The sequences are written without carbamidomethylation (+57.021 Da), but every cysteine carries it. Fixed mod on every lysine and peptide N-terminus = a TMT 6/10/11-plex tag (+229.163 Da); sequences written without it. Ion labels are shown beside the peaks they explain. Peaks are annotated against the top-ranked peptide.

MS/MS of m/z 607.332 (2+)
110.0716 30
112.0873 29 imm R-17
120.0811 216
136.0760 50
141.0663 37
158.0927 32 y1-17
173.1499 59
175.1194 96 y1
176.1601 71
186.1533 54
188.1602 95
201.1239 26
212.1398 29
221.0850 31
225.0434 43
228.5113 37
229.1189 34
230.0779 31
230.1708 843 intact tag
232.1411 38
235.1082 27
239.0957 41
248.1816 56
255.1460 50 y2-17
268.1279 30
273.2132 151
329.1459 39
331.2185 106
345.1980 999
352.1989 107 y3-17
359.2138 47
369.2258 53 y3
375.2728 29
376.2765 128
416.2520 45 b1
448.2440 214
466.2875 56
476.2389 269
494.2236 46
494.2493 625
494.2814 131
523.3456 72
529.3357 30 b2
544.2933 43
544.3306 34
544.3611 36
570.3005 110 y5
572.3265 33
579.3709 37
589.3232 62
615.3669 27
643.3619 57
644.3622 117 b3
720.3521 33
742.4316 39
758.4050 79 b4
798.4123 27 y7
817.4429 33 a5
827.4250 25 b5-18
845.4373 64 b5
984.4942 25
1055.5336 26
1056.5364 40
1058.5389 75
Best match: WLDNSPPR 85%
Mods: only the fixed ones
Protein match: Uncharacterized oxidoreductase YNL181W (PBR1, P53878)
Protein's organism: Saccharomyces cerevisiae
Neutral mass: 1212.649 Da
Residues whose order the peaks leave open: none

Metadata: Sample: Saccharomyces cerevisiae. Sample details: strain: BY4743 (diploid); material: isolated nuclei. Digested with trypsin. Acquisition was done on Q Exactive.